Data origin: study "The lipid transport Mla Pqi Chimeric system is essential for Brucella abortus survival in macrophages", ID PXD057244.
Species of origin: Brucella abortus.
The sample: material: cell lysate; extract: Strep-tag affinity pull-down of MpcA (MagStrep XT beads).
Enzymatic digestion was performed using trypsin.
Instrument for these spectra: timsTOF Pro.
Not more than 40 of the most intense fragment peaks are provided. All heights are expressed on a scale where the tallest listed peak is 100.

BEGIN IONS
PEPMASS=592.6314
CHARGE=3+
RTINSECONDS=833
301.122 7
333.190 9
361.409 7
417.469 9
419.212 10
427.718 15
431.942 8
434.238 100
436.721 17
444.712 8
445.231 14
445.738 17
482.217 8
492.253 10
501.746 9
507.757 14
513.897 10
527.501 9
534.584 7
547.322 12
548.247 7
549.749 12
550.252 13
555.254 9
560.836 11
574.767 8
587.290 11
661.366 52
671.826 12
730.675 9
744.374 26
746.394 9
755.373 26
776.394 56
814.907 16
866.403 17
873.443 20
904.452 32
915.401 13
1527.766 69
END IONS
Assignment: FTGRPANQQDNITTGR
Confidence: confident, 99%
Next best: nothing close
Modifications: none
Elemental formula: C73H118N26O26
Monoisotopic mass: 1774.8711 Da
Matched intensity: 63%
Bonds covered: 9 of 15
Protein match: CTP synthase (pyrG, Q57D05)
Position in protein: 78-93
Species: Brucella abortus
Observed mass: 1774.872 Da
Matched peaks: 333.190: y3; 427.718: b8-H2O++; 434.238: y4; 436.721: b8++; 507.757: y9-H2O++; 547.322: y5; 549.749: b10-NH3++; 550.252: b10-NH3++ M+1; 661.366: y6; 671.826: b12++; 744.374: b7; 776.394: y7; 814.907: y15++; 904.452: y8; 1527.766: y14